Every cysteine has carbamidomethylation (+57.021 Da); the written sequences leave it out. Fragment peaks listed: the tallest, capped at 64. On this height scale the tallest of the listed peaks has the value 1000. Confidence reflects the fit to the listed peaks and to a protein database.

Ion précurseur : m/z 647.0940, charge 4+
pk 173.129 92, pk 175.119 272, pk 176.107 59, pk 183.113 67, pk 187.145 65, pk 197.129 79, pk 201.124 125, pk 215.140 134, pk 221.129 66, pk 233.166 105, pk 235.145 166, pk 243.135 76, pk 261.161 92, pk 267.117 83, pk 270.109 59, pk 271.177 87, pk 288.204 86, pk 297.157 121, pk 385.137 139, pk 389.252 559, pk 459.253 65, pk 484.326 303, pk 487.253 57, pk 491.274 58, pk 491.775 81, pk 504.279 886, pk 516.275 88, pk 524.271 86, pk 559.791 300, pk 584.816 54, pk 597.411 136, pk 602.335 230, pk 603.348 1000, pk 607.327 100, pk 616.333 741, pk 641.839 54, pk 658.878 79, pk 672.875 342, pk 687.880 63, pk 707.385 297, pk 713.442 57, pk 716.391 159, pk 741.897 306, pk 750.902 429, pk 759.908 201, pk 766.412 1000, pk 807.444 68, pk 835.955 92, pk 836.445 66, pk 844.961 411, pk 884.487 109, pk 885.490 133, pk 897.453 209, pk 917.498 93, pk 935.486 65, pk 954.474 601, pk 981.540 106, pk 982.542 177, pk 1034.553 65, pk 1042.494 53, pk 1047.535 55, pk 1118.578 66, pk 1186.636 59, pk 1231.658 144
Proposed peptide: VTNPIGHRGDALISSLGMYVDTLR
Match probability: 99%
Other candidates: nothing close
Modified residues: none | Molecular formula: C112H185N33O35S | Mass error: +1.4 ppm | Explained intensity: 73% | Cleavages seen: 15 of 23 | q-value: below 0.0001 | Protein: Fusobacterium outer membrane protein family (HMPREF0397_1154, D5RD69) | Location: 1467-1490 | Species: Fusobacterium nucleatum | Stretches of unproven order: V1-T2, N3-D10
Ions assigned: 173.129 (a2); 175.119 (y1); 183.113 (b2-H2O); 187.145 (internal TL-CO); 197.129 (internal TL-H2O); 201.124 (b2); 215.140 (internal TL); 271.177 (y2-NH3); 288.204 (y2); 297.157 (b3-H2O); 389.252 (y3); 487.253 (y4-NH3); 504.279 (y4); 524.271 (b10++); 559.791 (b11++); 603.348 (y5); 607.327 (b18+++); 616.333 (b12++); 672.875 (b13++); 707.385 (b14-H2O++); 716.391 (b14++); 750.902 (b15-H2O++); 759.908 (b15++); 766.412 (y6); 807.444 (b16-H2O++); 835.955 (b17-H2O++); 836.445 (b17-NH3++); 844.961 (b17++); 897.453 (y7); 954.474 (y8); 1047.535 (b10); 1118.578 (b11); 1231.658 (b12)

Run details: Biological source: Fusobacterium nucleatum subsp. nucleatum ATCC 23726. Recorded for this sample: strain: ATCC 23726; material: cells; genome: NZ_CP028109.1. Peptides were generated by digestion with trypsin. Instrument: Orbitrap Fusion; fragmentation: HCD.